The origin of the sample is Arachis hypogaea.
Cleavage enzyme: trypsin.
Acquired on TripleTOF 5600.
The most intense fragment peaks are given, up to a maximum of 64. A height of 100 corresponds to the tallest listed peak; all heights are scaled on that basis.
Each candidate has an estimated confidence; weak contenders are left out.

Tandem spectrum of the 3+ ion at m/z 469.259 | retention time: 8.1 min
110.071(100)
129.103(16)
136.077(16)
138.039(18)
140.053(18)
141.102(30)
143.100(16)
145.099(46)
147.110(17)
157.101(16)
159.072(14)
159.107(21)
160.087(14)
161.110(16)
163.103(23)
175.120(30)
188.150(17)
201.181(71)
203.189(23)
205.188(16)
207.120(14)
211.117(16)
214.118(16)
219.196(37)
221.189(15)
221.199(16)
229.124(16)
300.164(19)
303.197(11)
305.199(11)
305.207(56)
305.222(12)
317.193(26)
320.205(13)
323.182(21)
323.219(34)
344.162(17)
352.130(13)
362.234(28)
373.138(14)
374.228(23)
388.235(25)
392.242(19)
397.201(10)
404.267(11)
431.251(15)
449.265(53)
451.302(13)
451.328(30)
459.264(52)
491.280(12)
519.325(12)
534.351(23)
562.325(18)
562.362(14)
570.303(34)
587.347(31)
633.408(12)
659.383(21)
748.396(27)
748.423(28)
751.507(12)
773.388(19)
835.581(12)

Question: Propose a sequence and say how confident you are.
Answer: (itraq8)-SGLADAQAAAAR (very high, 99%)

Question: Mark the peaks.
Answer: {"175.12": "y1", "214.12": "internal-AAA", "300.16": "y3-NH3", "317.19": "y3", "388.24": "y4", "392.24": "b1", "431.25": "b2-H2O", "449.27": "b2", "459.26": "y5", "534.35": "a3", "570.30": "y6-NH3", "748.42": "b5", "773.39": "y8"}

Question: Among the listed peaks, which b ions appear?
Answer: b1, b2 and b5.

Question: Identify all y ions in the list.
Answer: y1, y3, y4, y5 and y8.